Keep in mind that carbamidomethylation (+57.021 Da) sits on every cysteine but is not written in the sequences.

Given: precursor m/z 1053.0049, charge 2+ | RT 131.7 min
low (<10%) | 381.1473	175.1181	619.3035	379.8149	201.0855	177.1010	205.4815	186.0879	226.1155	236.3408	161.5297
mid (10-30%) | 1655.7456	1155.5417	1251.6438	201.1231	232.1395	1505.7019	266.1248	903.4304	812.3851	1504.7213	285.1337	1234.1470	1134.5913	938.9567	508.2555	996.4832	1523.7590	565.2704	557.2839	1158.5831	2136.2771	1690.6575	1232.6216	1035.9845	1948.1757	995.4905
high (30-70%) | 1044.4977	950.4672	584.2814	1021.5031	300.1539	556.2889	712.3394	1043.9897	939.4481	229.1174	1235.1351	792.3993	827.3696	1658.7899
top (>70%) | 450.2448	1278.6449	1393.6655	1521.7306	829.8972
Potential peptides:
* DIAFHQDGSLAGTGGLDAFGR: 0.99
PTMs: none
Chemical formula: C91H137N27O31
Calculated monoisotopic mass: 2103.9974 Da
Precursor mass error: -1.0 ppm
Intensity explained: 78%
Backbone bonds with an ion: 15 of 20
Protein: U4/U6 small nuclear ribonucleoprotein Prp4 (PRPF4, O43172)
Protein's organism: Homo sapiens
Precursor neutral mass: 2103.995 Da
Residues whose order the peaks leave open: G8-S9, G12-T13, G14-L16, A18-F19
Ions assigned: 175.12 (y1); 201.12 (a2); 229.12 (b2); 232.14 (y2); 266.12 (internal-HQ); 285.13 (internal-FH); 300.15 (b3); 450.24 (y4); 556.29 (a5); 565.27 (y5); 584.28 (b5); 712.34 (b6); 792.40 (y8); 827.37 (b7); 829.90 (y17^2); 903.43 (y18^2); 938.96 (y19^2); 950.47 (y10); 995.49 (y20^2); 1021.50 (y11); 1043.99 (precursor-H2O^2); 1044.50 (precursor-NH3^2); 1134.59 (y12); 1155.54 (b11); 1278.64 (y14); 1393.67 (y15); 1521.73 (y16); 1655.75 (b17); 1658.79 (y17)

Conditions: The material is from Homo sapiens. Conditions of this sample: strain: K562; treatment: none (nuclear proteome); extract: nuclear extract, FASP digest; method: label-free, SAX fractionation; fraction: SAX pH 5. Fragment ions were generated by HCD.